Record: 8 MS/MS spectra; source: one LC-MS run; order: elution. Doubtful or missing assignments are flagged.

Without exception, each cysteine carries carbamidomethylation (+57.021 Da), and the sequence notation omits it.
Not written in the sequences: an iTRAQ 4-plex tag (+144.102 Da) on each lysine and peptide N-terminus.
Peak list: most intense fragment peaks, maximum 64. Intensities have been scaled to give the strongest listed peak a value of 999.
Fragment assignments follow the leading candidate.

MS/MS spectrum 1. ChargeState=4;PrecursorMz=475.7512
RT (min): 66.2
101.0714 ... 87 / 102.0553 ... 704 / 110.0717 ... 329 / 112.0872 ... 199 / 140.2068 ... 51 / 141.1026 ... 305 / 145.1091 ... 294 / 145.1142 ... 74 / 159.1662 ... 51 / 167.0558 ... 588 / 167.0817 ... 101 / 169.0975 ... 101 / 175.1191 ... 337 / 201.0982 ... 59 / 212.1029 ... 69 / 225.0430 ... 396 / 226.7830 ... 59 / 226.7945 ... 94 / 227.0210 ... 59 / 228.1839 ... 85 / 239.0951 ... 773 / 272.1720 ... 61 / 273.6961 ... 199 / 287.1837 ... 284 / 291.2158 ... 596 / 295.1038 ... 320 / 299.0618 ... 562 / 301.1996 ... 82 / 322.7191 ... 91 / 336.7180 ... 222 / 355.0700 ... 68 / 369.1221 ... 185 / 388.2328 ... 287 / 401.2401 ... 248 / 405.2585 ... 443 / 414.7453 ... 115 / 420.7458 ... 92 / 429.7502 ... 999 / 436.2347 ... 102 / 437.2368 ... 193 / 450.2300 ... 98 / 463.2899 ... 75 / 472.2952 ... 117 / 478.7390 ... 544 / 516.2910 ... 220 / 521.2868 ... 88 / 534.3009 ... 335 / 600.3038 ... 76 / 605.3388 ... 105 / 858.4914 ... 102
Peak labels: 291.2158 (y1); 405.2585 (y2); 534.3009 (y3); 605.3388 (y4); 450.2300 (b5++); 478.7390 (b6++); 388.2328 (y2-NH3); 516.2910 (y3-H2O); 287.1837 (b3-H3PO4++); 336.7180 (b4-H3PO4++); 401.2401 (b5-H3PO4++); 858.4914 (b6-H3PO4); 429.7502 (b6-H3PO4++); 102.0553 (Imm-E); 145.1091 (tag ion)
Peptide: KSS(ph)VEGLEPAENK
Probability correct: 65%
Could also be: KS(ph)SVEGLEPAENK - 35%
Protein's organism: Mus musculus

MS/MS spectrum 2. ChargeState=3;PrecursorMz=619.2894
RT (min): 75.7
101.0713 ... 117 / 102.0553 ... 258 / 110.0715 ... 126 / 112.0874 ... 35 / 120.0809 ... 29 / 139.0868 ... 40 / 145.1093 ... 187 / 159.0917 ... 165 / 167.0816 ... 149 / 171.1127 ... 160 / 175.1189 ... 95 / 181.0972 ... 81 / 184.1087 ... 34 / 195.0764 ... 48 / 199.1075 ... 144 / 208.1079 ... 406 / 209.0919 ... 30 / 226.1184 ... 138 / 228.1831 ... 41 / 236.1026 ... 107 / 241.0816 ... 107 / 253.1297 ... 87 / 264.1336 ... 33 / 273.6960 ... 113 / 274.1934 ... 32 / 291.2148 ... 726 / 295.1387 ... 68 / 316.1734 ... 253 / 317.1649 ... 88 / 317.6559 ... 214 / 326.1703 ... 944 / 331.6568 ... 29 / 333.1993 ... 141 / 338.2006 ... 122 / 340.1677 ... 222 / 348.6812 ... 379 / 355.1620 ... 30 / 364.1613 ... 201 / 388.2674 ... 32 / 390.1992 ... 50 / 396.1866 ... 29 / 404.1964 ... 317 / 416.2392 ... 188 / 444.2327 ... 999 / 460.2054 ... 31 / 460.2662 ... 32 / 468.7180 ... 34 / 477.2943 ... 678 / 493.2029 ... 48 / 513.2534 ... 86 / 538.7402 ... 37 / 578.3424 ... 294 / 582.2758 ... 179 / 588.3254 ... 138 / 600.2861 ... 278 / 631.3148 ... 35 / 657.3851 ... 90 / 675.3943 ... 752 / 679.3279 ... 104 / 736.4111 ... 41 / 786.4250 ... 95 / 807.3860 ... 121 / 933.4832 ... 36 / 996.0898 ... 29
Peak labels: 291.2148 (y1); 477.2943 (y2); 578.3424 (y3); 675.3943 (y4); 338.2006 (y4++); 933.4832 (y6); 316.1734 (b3); 444.2327 (b4); 460.2662 (y2-NH3); 657.3851 (y4-H2O); 786.4250 (y5-H2O); 513.2534 (b5-H2O); 600.2861 (b6-H3PO4); 416.2392 (a4); 171.1127 (int PT-CO); 181.0972 (int PT-H2O); 199.1075 (int PT); 226.1184 (int PQ); 355.1620 (int PQE); 101.0713 (Imm-Q); 102.0553 (Imm-E); 159.0917 (Imm-W); 145.1093 (tag ion)
Peptide: GGGQSS(ph)PQEEPTWK
Probability correct: 85%
Could also be: GGGQS(ph)SPQEEPTWK - 15%
Chemical formula: C71[13C]6H119N20[15N]2O29P | Protein's organism: Mus musculus

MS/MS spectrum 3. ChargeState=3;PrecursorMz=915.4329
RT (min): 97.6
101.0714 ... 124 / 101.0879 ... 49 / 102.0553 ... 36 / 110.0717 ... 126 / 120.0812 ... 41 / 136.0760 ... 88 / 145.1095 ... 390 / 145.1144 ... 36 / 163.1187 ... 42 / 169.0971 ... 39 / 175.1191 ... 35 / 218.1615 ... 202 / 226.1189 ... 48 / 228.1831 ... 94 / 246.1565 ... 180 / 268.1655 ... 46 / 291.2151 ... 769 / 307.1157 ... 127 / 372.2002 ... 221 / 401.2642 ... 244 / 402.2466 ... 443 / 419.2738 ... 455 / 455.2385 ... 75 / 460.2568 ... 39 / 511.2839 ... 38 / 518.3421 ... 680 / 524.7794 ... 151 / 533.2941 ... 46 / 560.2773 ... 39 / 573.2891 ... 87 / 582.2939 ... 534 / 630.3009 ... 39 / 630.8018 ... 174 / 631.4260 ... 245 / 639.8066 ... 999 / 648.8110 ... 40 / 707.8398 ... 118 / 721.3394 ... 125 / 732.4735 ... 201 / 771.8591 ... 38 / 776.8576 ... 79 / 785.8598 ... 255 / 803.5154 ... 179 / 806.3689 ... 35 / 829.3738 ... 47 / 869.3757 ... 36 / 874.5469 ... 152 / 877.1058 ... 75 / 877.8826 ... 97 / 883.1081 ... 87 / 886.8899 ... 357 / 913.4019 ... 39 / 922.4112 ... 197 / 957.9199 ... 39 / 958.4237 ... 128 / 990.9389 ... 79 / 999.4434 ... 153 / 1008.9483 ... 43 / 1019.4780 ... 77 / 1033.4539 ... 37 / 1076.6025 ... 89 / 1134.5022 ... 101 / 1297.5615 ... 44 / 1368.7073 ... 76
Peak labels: 291.2151 (y1); 419.2738 (y2); 518.3421 (y3); 631.4260 (y4); 732.4735 (y5); 803.5154 (y6); 874.5469 (y7); 1076.6025 (y9); 1368.7073 (y11); 246.1565 (b1); 401.2642 (y2-H2O); 402.2466 (y2-NH3); 372.2002 (b3-H3PO4); 560.2773 (b5-H3PO4); 460.2568 (b7-H3PO4++); 524.7794 (b8-H3PO4++); 582.2939 (b9-H3PO4++); 639.8066 (b10-H3PO4++); 721.3394 (b11-H3PO4++); 785.8598 (b12-H3PO4++); 829.3738 (b13-H3PO4++); 886.8899 (b14-H3PO4++); 922.4112 (b15-H3PO4++); 957.9199 (b16-H3PO4++); 218.1615 (a1); 101.0714 (Imm-Q); 102.0553 (Imm-E); 136.0760 (Imm-Y); 145.1095 (tag ion)
Peptide: TGS(ph)TSSKEDDYESDAATIVQK
Probability correct: 75%
Could also be: T(ph)GSTSSKEDDYESDAATIVQK - 10%; TGSTS(ph)SKEDDYESDAATIVQK - 5%; TGST(ph)SSKEDDYESDAATIVQK - 5%
Protein's organism: Mus musculus

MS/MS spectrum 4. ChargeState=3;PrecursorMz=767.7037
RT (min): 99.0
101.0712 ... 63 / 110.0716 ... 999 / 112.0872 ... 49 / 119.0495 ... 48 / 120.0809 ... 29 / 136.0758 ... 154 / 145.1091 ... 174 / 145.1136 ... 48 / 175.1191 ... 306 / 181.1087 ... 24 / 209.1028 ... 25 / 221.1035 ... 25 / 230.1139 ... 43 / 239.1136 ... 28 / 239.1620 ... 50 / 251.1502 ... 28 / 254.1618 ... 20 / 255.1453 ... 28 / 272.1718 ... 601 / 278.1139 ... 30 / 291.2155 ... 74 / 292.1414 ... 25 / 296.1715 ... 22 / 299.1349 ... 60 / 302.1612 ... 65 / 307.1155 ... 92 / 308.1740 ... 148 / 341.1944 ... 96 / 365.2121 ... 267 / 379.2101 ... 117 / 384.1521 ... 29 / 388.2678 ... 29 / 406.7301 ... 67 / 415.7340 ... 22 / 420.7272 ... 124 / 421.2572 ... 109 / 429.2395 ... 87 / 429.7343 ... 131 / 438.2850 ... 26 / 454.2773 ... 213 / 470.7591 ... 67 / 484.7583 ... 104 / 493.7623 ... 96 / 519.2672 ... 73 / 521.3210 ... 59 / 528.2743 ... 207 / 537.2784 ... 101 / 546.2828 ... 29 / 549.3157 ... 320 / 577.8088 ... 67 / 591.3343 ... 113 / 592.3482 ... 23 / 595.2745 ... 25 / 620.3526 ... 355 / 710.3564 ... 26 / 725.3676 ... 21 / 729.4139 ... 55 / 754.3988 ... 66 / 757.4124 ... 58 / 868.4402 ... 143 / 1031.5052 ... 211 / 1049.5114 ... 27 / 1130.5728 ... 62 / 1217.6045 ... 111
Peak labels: 175.1191 (y1); 272.1718 (y2); 308.1740 (b1); 421.2572 (b2); 549.3157 (b3); 620.3526 (b4); 757.4124 (b5); 379.2101 (b5++); 429.7343 (b6++); 493.7623 (b7++); 537.2784 (b8++); 725.3676 (b11++); 254.1618 (y2-H2O); 255.1453 (y2-NH3); 341.1944 (y3-H3PO4); 454.2773 (y4-H3PO4); 591.3343 (y5-H3PO4); 296.1715 (y5-H3PO4++); 754.3988 (y6-H3PO4); 868.4402 (y7-H3PO4); 1031.5052 (y8-H3PO4); 1130.5728 (y9-H3PO4); 1217.6045 (y10-H3PO4); 420.7272 (b6-H2O++); 484.7583 (b7-H2O++); 528.2743 (b8-H2O++); 577.8088 (b9-H2O++); 521.3210 (a3); 729.4139 (a5); 181.1087 (int AH-CO); 209.1028 (int AH); 221.1035 (int HT-H2O); 230.1139 (int TQ); 239.1136 (int HT); 251.1502 (int HL); 278.1139 (int YN); 101.0712 (Imm-Q); 110.0716 (Imm-H); 112.0872 (Imm-R-NH3); 136.0758 (Imm-Y); 145.1091 (tag ion)
Peptide: YLQAHTQSVYNYHLS(ph)PR
Probability correct: 99%
Could also be: none
Chemical formula: C98[13C]3H150N28[15N]O31P | Protein's organism: Mus musculus

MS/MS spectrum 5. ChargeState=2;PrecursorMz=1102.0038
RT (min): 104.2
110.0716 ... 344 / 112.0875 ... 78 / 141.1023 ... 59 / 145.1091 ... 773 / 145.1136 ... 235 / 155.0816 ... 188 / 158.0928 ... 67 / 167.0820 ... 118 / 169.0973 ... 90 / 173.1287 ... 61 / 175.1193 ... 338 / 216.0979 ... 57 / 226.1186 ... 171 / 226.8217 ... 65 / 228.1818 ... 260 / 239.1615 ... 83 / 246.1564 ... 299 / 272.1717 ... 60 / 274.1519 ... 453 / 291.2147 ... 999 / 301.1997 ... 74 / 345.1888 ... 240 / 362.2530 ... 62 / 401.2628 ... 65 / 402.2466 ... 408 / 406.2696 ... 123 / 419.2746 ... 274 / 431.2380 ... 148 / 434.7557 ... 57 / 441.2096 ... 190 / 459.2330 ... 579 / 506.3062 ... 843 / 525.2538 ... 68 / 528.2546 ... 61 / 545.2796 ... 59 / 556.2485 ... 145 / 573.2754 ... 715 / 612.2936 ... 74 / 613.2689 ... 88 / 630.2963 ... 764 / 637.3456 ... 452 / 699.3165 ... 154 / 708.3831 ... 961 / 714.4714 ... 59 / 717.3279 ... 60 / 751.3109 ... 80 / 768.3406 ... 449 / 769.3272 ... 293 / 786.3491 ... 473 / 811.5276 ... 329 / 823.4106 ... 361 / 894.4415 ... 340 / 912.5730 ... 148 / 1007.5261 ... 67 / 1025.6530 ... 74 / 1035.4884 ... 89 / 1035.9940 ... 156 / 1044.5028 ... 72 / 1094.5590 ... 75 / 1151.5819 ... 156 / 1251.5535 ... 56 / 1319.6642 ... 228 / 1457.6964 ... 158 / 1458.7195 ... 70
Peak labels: 291.2147 (y1); 419.2746 (y2); 506.3062 (y3); 637.3456 (y4); 708.3831 (y5); 823.4106 (y6); 894.4415 (y7); 1007.5261 (y8); 1094.5590 (y9); 1151.5819 (y10); 1319.6642 (y12); 274.1519 (b1); 345.1888 (b2); 459.2330 (b3); 573.2754 (b4); 630.2963 (b5); 717.3279 (b6); 401.2628 (y2-H2O); 402.2466 (y2-NH3); 556.2485 (b4-NH3); 613.2689 (b5-NH3); 699.3165 (b6-H2O); 786.3491 (b7-H3PO4); 246.1564 (a1); 431.2380 (a3); 545.2796 (a4); 141.1023 (int PA-CO); 169.0973 (int PA); 216.0979 (int SQ); 226.1186 (int PAG); 145.1091 (tag ion)
Peptide: EANNGSS(ph)PAGSLADAMSQK
Probability correct: 70%
Could also be: EANNGS(ph)SPAGSLADAMSQK - 25%
Protein's organism: Mus musculus

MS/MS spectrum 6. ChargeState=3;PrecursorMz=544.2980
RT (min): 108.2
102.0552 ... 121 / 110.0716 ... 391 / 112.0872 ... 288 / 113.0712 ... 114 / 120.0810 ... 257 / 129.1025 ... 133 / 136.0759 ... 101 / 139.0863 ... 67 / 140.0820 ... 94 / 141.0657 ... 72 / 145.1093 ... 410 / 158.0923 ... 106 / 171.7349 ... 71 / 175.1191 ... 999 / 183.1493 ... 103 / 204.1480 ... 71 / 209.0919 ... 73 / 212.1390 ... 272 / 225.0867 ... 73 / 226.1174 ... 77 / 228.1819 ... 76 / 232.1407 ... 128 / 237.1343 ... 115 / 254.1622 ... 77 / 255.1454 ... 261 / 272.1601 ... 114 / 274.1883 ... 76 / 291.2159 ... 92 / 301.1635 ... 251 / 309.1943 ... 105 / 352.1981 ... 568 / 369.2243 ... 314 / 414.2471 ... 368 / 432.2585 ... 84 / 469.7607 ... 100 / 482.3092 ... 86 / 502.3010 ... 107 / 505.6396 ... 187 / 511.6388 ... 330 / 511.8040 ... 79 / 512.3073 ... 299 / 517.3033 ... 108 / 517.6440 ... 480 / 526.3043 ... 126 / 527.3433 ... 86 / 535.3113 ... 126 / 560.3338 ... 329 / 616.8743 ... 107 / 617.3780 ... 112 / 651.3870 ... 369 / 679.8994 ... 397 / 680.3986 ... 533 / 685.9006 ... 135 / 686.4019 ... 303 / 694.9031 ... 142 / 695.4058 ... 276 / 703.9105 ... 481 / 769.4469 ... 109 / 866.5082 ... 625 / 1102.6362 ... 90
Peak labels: 175.1191 (y1); 369.2243 (y3); 482.3092 (y4); 769.4469 (y7); 866.5082 (y8); 511.8040 (y9++); 560.3338 (y10++); 616.8743 (y11++); 232.1407 (b1); 158.0923 (y1-NH3); 254.1622 (y2-H2O); 255.1454 (y2-NH3); 352.1981 (y3-NH3); 1102.6362 (y10-NH3); 651.3870 (y12-H3PO4++); 301.1635 (b2-H3PO4); 414.2471 (b3-H3PO4); 469.7607 (b8-H3PO4++); 526.3043 (b9-H3PO4++); 679.8994 (b12-H3PO4++); 204.1480 (a1); 511.6388 (parent-H3PO4+++); 112.0872 (Imm-R-NH3); 145.1093 (tag ion); 617.3780 (y11++ iso1); 680.3986 (b12-H3PO4++ iso1)
Peptide: SS(ph)LPRPSSILPPR
Probability correct: 98%
Could also be: none
Chemical formula: C66[13C]3H120N20[15N]O22P | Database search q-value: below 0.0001 | Protein's organism: Mus musculus

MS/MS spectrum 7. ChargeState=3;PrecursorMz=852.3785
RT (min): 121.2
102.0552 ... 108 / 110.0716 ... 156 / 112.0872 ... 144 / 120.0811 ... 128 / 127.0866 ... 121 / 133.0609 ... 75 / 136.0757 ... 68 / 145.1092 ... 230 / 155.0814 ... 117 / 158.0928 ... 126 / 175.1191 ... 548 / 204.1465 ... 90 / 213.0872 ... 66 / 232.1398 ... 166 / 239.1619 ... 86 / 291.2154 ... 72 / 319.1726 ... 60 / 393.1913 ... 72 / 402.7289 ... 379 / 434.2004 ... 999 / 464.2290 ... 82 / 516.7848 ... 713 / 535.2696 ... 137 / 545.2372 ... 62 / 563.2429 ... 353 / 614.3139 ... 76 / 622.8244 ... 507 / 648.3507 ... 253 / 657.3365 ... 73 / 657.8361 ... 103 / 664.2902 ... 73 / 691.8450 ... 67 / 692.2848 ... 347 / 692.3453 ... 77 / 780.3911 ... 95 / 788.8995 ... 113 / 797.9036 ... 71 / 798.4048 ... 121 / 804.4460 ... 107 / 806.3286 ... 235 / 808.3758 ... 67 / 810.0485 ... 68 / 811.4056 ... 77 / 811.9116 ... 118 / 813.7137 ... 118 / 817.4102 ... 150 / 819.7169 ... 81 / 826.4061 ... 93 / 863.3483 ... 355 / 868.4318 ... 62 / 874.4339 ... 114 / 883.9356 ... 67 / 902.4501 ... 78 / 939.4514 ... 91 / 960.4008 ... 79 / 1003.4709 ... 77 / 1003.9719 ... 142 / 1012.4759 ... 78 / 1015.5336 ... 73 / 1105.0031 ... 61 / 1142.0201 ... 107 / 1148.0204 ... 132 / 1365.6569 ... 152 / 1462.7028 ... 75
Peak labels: 175.1191 (y1); 393.1913 (y3); 464.2290 (y4); 535.2696 (y5); 648.3507 (y6); 804.4460 (y7); 402.7289 (y7++); 516.7848 (y9++); 622.8244 (y11++); 232.1398 (b1); 319.1726 (b2); 434.2004 (b3); 563.2429 (b4); 692.2848 (b5); 806.3286 (b6); 863.3483 (b7); 960.4008 (b8); 158.0928 (y1-NH3); 902.4501 (y8-NH3); 1015.5336 (y9-NH3); 614.3139 (y11-NH3++); 657.3365 (y12-H3PO4++); 797.9036 (y15-H3PO4++); 1012.4759 (y19-H3PO4++); 545.2372 (b4-H2O); 1142.0201 (b21-H3PO4++); 204.1465 (a1); 664.2902 (a5); 819.7169 (parent-H3PO4+++); 127.0866 (int GP-CO); 155.0814 (int GP); 213.0872 (int PD); 102.0552 (Imm-E); 112.0872 (Imm-R-NH3); 145.1092 (tag ion); 657.8361 (y12-H3PO4++ iso1); 798.4048 (y15-H3PO4++ iso1)
Peptide: SSDEENGPPSS(ph)PDLDRIAASMR
Probability correct: 95%
Could also be: none
Chemical formula: C97[13C]3H164N30[15N]O43PS | Protein's organism: Mus musculus

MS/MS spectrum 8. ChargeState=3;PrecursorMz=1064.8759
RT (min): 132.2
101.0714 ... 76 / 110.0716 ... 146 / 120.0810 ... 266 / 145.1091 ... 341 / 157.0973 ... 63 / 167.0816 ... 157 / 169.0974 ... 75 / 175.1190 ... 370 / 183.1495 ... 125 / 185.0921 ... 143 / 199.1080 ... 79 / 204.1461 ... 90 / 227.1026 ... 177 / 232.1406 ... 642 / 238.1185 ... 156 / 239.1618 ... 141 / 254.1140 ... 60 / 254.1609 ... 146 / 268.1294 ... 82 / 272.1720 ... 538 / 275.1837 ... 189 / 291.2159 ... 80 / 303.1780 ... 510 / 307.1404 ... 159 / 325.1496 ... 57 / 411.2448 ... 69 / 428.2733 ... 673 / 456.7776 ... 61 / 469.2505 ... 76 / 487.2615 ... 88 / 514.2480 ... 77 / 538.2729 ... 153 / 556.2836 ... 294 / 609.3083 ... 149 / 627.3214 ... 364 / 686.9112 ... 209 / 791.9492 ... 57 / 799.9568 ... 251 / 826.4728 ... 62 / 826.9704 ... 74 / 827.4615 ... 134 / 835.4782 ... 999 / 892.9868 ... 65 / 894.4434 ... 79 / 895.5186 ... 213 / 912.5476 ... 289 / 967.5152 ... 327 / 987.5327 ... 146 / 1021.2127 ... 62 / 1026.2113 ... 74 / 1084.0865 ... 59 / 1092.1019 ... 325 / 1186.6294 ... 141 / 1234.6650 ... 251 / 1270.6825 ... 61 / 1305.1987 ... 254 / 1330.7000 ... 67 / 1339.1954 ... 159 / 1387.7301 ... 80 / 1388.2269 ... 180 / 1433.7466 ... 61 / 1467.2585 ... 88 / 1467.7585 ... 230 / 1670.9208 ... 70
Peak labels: 175.1190 (y1); 272.1720 (y2); 428.2733 (y3); 912.5476 (y6); 456.7776 (y6++); 686.9112 (y10++); 799.9568 (y12++); 835.4782 (y13++); 892.9868 (y14++); 1092.1019 (y18++); 1234.6650 (y21++); 232.1406 (b1); 303.1780 (b2); 487.2615 (b4); 254.1609 (y2-H2O); 411.2448 (y3-NH3); 895.5186 (y6-NH3); 826.4728 (y13-H2O++); 826.9704 (y13-NH3++); 469.2505 (b4-H2O); 556.2836 (b5-H3PO4); 627.3214 (b6-H3PO4); 204.1461 (a1); 275.1837 (a2); 157.0973 (int PS-CO); 167.0816 (int PS-H2O); 169.0974 (int AP); 185.0921 (int PS); 199.1080 (int TP); 227.1026 (int PE); 514.2480 (int PLSTD); 120.0810 (Imm-F); 145.1091 (tag ion)
Peptide: SAPSS(ph)APSTPLSTDAPEFLSIPKDRPR
Probability correct: 90%
Could also be: none
Chemical formula: C131[13C]6H223N36[15N]2O47P | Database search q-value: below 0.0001 | Protein's organism: Mus musculus

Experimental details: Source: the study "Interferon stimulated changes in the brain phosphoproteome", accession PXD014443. Organism of origin: Mus musculus. Conditions of this sample: material: primary astrocytes; extract: singly phosphorylated peptides; fraction: 2. Proteins were cut into peptides with trypsin. For these measurements the instrument was Q Exactive.